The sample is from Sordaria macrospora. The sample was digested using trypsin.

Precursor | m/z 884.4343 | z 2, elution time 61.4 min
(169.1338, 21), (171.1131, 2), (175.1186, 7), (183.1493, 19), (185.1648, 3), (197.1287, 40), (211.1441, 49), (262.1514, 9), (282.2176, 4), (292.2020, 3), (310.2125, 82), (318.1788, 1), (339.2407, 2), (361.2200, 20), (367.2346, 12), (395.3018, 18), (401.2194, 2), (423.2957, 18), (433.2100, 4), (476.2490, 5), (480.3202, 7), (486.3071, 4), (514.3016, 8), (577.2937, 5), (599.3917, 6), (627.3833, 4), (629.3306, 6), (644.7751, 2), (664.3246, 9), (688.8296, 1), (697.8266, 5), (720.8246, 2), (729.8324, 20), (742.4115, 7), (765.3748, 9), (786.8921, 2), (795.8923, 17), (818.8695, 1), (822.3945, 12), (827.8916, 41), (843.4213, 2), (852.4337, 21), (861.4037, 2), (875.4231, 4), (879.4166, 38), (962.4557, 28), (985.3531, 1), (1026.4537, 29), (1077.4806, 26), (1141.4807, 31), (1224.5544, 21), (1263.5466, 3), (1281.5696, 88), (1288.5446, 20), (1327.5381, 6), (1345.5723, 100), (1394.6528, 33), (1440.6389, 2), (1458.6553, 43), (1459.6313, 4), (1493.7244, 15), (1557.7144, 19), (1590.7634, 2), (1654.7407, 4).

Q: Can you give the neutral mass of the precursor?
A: From (m/z − 1.00728) × 2 we get 1766.854 Da.

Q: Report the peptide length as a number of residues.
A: It contains 17 residues.

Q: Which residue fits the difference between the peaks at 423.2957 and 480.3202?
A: The residue matching the gap of 57.0245 is glycine (G), residue mass 57.0215.

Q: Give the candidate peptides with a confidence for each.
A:
#1 IPVIGFDM[Oxidation]GGTSTDVSR, 0.99

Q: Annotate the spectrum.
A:
- internal-PV-CO, 169.1338
- internal-IG, 171.1131
- y1, 175.1186
- a2, 183.1493
- internal-PV, 197.1287
- b2, 211.1441
- y2, 262.1514
- a3, 282.2176
- b3-H2O, 292.2020
- b3, 310.2125
- internal-IGF, 318.1788
- y3, 361.2200
- internal-PVIG, 367.2346
- a4, 395.3018
- b4, 423.2957
- internal-IGFD, 433.2100
- y4, 476.2490
- b5, 480.3202
- internal-PVIGF, 514.3016
- y5, 577.2937
- a6, 599.3917
- b6, 627.3833
- internal-PVIGFD, 629.3306
- y12(2+), 644.7751
- y6, 664.3246
- y14-CH4SO(2+), 697.8266
- y14-H2O(2+), 720.8246
- y14(2+), 729.8324
- b7, 742.4115
- y7, 765.3748
- y16-CH4SO(2+), 795.8923
- y8, 822.3945
- y16(2+), 827.8916
- parent-CH4SO(2+), 852.4337
- y9-H2O, 861.4037
- parent-H2O(2+), 875.4231
- y9, 879.4166
- y10-CH4SO, 962.4557
- y10, 1026.4537
- y11-CH4SO, 1077.4806
- y11, 1141.4807
- y12-CH4SO, 1224.5544
- y13-CH4SO, 1281.5696
- y12, 1288.5446
- y13, 1345.5723
- y14-CH4SO, 1394.6528
- y14-H2O, 1440.6389
- y14, 1458.6553
- y15-CH4SO, 1493.7244
- y15, 1557.7144

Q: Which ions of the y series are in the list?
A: y1, y2, y3, y4, y5, y6, y7, y8, y9, y10, y11, y12, y13, y14, y15 and y16.

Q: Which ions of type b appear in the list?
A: b2, b3, b4, b5, b6 and b7.

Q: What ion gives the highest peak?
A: m/z 1345.5723 represents y13, namely the last 13 residues (GFDMGGTSTDVSR), charge 1+.